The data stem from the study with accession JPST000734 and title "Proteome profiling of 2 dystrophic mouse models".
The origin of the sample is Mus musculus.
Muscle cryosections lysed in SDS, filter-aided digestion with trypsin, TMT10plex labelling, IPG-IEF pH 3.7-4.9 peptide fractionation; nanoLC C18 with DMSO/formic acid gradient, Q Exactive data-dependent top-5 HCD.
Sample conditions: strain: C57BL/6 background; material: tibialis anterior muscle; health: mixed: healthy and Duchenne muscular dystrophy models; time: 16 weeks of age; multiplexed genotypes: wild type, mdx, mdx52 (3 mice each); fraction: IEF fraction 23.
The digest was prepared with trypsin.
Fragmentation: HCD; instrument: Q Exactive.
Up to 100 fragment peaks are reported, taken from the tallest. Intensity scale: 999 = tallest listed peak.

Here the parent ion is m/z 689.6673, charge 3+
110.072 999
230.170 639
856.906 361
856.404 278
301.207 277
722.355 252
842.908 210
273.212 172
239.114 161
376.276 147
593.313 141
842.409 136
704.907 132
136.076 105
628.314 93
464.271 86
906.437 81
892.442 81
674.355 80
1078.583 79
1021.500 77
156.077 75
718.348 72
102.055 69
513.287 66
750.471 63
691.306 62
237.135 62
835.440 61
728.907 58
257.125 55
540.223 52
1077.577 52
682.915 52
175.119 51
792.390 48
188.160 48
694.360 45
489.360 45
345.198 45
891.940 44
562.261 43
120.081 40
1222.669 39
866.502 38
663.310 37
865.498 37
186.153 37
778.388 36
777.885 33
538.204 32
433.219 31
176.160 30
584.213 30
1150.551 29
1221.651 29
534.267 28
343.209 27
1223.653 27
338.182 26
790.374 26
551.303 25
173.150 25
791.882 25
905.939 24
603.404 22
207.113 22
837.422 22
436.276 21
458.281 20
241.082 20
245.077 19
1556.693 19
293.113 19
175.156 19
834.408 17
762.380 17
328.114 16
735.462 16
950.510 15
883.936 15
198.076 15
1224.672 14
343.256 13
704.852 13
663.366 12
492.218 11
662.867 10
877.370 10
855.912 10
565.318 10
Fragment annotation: y1-H2O at 102.055, imm H at 110.072, imm F at 120.081, imm Y at 136.076, cleaved tag at 230.170, int. VH at 237.135, y2-H2O at 239.114, int. DE at 245.077, y2 at 257.125, a1 at 273.212, int. YE at 293.113, b1 at 301.207, y3-H2O at 338.182, int. ERF at 433.219, a2 at 436.276, b2 at 464.271, int. EERF at 562.261, a3 at 565.318, b3 at 593.313, a4 at 694.360, b10^2 at 718.348, b4 at 722.355, b11^2 at 791.882, b5 at 835.440, b12^2 at 856.404, b12^2 isotope at 856.906, b13^2 at 905.939, b7 at 1021.500, b8 at 1150.551
Candidate: [TMT6plex]-AYEEIADEERFEVHT - 0.99
Mods: a TMT 6/10/11-plex tag on the N-terminus
Chemical formula: C88[13C]4H136N21[15N]O32
Mass error: +0.2 ppm
Share of listed intensity explained: 61%
Cleavages seen: 11 of 14
Source protein: Myomesin 2 (Myom2, Q14BI5)
Position in protein: 946-960
Termini: one end was not made by the enzyme
Stretches of unproven order: A6-D7, E9-R10, H14-T15